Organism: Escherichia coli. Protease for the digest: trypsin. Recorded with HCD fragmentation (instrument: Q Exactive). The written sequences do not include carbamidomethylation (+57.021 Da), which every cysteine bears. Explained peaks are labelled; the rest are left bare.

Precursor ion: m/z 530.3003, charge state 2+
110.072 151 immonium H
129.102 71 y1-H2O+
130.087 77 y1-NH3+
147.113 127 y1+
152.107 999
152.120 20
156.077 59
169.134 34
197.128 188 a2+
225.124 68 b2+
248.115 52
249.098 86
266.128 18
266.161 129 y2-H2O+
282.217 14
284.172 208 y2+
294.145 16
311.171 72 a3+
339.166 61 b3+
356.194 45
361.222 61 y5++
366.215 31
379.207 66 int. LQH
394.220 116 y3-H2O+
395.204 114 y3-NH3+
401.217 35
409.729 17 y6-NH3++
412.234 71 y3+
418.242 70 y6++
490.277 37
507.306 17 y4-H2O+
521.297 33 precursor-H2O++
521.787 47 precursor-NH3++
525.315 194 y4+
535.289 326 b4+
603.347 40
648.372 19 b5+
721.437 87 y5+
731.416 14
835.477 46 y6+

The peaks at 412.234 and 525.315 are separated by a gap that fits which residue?
A residue mass of 113.084, that of leucine or isoleucine (L/I), matches the observed gap of 113.081.

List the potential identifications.
[Gln->pyro-Glu]-QLNK[Crotonyl]LQHK
Reliability: 0.99